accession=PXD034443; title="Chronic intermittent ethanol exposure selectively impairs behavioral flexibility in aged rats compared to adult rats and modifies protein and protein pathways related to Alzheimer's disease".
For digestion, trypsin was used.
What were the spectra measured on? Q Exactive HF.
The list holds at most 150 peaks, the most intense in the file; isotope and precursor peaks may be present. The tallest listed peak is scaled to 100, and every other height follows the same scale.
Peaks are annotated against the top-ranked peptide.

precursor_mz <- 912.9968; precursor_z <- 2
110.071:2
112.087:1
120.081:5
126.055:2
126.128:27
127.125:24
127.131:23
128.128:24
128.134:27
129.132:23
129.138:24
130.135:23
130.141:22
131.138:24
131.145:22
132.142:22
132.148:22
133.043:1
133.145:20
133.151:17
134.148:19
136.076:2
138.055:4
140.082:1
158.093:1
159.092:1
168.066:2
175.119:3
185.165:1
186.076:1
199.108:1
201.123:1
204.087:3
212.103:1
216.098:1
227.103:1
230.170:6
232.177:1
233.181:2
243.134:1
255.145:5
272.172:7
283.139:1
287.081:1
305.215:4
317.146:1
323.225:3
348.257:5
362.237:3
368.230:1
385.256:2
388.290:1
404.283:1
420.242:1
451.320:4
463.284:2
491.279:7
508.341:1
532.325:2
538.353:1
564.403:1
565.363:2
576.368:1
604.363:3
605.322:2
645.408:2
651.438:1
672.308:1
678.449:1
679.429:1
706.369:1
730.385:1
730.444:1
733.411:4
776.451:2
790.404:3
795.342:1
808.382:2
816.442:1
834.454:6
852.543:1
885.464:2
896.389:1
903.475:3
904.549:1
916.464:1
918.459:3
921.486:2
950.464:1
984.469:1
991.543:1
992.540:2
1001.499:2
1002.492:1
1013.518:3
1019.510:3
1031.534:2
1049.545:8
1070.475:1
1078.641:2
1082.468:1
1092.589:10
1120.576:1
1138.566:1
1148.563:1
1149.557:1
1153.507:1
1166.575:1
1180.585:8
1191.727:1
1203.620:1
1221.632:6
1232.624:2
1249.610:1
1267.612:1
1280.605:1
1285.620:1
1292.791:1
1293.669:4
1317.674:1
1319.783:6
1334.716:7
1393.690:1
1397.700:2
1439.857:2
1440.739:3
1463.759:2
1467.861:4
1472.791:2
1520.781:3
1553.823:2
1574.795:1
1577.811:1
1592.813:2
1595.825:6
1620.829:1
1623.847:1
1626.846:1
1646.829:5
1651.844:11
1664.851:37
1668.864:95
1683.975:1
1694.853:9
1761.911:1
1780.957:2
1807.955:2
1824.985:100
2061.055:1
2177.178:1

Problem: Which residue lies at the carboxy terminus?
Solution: R (arginine).

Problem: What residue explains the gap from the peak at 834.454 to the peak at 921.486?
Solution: The residue matching the gap of 87.032 is serine (S), residue mass 87.032.

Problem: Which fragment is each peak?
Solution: 175.119 = y1 | 272.172 = y2 | 385.256 = y3 | 532.325 = y4 | 645.408 = y5 | 776.451 = y6 | 991.543 = y8 | 1092.589 = y9 | 1221.632 = y10 | 1334.716 = y11 | 1463.759 = y12 | 362.237 = b1 | 491.279 = b2 | 604.363 = b3 | 733.411 = b4 | 834.454 = b5 | 921.486 = b6 | 1049.545 = b7 | 1180.585 = b8 | 1293.669 = b9 | 1440.739 = b10 | 1553.823 = b11 | 158.093 = y1-NH3 | 255.145 = y2-NH3 | 368.230 = y3-NH3 | 1203.620 = y10-H2O | 816.442 = b5-H2O | 903.475 = b6-H2O | 1031.534 = b7-H2O | 463.284 = a2 | 576.368 = a3 | 1824.985 = precursor | 317.146 = internal TSQ | 112.087 = immonium R-NH3 | 120.081 = immonium F | 305.215 = tag ion | 126.128 = reporter | 127.125 = reporter | 127.131 = reporter | 128.128 = reporter | 128.134 = reporter | 129.132 = reporter | 129.138 = reporter | 130.135 = reporter | 130.141 = reporter | 131.138 = reporter | 131.145 = reporter | 132.142 = reporter | 132.148 = reporter | 133.145 = reporter | 133.151 = reporter | 134.148 = reporter | 992.540 = y8 iso1

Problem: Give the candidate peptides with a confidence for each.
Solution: (+304.21)-GEIETSQMLFIPR (secure)

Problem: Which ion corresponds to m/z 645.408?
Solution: m/z 645.408 is due to y5, that is, the last 5 residues (LFIPR), charge 1+.

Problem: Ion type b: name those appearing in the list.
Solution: b1, b2, b3, b4, b5, b6, b7, b8, b9, b10 and b11.